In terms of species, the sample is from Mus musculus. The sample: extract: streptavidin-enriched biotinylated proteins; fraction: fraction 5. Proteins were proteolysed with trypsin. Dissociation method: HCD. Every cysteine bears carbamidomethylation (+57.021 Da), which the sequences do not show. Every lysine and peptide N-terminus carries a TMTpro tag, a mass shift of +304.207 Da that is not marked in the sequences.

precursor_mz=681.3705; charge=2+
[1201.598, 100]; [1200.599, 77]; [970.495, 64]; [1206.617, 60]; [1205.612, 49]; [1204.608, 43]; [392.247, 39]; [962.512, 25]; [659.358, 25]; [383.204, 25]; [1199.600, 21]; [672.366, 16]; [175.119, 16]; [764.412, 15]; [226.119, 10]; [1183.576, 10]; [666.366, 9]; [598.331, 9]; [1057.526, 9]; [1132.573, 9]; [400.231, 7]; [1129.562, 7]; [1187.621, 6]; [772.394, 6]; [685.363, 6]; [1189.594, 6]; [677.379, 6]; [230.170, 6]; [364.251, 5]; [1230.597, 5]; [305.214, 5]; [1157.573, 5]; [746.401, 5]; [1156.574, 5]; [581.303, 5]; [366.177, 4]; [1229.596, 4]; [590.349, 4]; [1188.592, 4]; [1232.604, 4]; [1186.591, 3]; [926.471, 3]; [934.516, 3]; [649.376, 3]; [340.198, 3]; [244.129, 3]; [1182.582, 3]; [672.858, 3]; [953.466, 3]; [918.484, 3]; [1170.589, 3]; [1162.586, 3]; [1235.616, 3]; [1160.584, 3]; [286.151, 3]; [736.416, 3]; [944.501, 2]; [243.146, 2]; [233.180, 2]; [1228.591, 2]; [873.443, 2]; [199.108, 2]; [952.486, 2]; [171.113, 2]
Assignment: SPTSSPTPQR (99%)
Molecular formula: C51[13C]7H97N15[15N]2O20 | Calculated monoisotopic mass: 1360.7271 Da | Intensity explained: 36% | Cleavages seen: 7 of 9 | Taxon: Mus musculus | Neutral mass: 1360.726 Da
Fragment ions: {"175.119": "y1 +R", "400.231": "y3 +PQ", "598.331": "y5 +PT", "685.363": "y6 +S", "772.394": "y7 +S", "873.443": "y8 +T", "970.495": "y9 +P", "392.247": "b1 +S", "590.349": "b3 +PT", "677.379": "b4 +S", "764.412": "b5 +S", "962.512": "b7 +PT", "1187.621": "b9 +PQ", "286.151": "y2-17", "383.204": "y3-17", "581.303": "y5-17", "952.486": "y9-18", "953.466": "y9-17", "746.401": "b5-18", "944.501": "b7-18", "1170.589": "b9-17", "364.251": "a1", "736.416": "a5", "934.516": "a7", "672.366": "p-18(2+)", "672.858": "p-17(2+)", "305.214": "whole tag"}